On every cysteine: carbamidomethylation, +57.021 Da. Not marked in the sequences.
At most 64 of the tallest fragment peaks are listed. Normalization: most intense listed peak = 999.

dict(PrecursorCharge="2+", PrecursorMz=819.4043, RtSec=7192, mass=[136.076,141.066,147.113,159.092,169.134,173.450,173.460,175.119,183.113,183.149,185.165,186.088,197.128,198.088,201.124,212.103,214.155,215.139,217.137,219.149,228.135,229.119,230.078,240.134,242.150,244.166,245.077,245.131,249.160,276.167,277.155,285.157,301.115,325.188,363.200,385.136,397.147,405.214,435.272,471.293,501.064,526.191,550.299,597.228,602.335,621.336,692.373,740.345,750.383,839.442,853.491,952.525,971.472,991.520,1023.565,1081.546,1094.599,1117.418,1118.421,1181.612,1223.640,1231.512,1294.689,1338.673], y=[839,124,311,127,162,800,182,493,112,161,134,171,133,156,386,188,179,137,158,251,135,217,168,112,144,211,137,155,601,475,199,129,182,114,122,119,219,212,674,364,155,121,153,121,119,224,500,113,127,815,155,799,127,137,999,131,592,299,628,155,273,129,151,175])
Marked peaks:
m/z 175.119: y1+
m/z 435.272: y3+
m/z 550.299: y4+
m/z 621.336: y5+
m/z 692.373: y6+
m/z 839.442: y7+
m/z 952.525: y8+
m/z 1023.565: y9+
m/z 1094.599: y10+
m/z 1223.640: y11+
m/z 1338.673: y12+
m/z 186.088: b3+
m/z 397.147: b6-H2O+
m/z 526.191: b7-H2O+
m/z 597.228: b8-H2O+
m/z 230.078: internal-GGD
m/z 301.115: internal-AGGD
Peptide: GGAGGDEAALFAADLFR
Est. probability: 0.99
Modifications: none
Formula: C72H108N20O24
Calculated mass: 1636.7845 Da
Mass error: +5.8 ppm
Intensity explained: 39%
Cleavages seen: 12 of 16
Precursor neutral mass: 1636.794 Da
Order not shown by the fragments: G1-A3, L15-F16

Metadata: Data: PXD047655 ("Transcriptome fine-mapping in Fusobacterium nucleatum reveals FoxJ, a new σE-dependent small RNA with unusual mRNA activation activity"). Source species: Fusobacterium nucleatum subsp. nucleatum ATCC 23726. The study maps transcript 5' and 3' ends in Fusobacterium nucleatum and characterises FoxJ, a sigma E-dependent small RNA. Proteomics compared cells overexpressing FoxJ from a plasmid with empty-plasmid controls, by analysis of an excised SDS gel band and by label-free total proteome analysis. Digestion of the proteins employed trypsin. Spectra from Orbitrap Fusion, fragmentation method HCD.